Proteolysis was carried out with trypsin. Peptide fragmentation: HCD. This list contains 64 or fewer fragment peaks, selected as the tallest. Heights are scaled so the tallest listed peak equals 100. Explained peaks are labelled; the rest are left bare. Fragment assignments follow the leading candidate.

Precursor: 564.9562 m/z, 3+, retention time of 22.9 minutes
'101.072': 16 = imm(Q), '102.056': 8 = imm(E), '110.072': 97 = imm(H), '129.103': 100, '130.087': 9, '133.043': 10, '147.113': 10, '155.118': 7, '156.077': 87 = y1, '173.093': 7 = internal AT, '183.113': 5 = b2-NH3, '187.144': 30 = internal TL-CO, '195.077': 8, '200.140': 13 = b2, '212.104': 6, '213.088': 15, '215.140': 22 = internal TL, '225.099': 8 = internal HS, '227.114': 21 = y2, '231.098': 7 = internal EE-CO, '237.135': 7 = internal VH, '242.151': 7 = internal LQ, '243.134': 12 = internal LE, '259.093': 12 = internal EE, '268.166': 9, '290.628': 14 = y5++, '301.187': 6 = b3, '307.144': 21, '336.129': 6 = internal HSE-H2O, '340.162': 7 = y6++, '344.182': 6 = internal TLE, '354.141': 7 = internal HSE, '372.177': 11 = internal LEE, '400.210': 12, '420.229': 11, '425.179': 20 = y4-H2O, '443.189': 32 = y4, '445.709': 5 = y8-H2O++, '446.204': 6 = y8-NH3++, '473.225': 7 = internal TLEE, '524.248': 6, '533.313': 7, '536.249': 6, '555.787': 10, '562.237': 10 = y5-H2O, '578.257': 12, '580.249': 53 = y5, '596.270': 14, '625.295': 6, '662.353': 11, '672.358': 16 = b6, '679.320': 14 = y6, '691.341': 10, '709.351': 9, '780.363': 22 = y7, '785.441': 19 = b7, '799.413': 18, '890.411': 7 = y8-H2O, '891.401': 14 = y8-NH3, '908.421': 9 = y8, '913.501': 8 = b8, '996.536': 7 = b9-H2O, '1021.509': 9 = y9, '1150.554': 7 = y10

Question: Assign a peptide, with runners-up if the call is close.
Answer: KATLEELQTVHSEAH
Probability: 99%

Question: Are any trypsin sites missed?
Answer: 1, located after K1.

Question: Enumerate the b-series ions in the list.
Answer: b2, b3, b6, b7 and b8.